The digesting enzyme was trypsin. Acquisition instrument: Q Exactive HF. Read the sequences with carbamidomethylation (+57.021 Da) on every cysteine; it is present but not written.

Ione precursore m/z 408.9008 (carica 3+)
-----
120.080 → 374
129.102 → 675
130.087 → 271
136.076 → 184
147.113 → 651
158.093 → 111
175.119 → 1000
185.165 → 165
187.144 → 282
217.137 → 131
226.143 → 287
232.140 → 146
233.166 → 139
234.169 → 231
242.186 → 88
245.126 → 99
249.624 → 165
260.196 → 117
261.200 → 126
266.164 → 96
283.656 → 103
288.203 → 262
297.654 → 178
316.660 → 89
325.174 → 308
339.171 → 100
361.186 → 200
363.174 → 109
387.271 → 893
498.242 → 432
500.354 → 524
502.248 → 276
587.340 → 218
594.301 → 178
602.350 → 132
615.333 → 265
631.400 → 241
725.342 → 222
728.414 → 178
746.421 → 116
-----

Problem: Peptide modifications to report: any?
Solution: No, none.

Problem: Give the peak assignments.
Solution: 175.119 y1 +R | 288.203 y2 +I | 387.271 y3 +V | 500.354 y4 +I | 631.400 y5 +M | 746.421 y6 +D | 266.164 b2 +HK | 594.301 b5 +NVD | 297.654 b5^2+ | 725.342 b6 +M | 363.174 b6^2+ | 158.093 y1-NH3 | 728.414 y6-H2O

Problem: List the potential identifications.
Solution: HKNVDMIVIR
Probability correct: 99%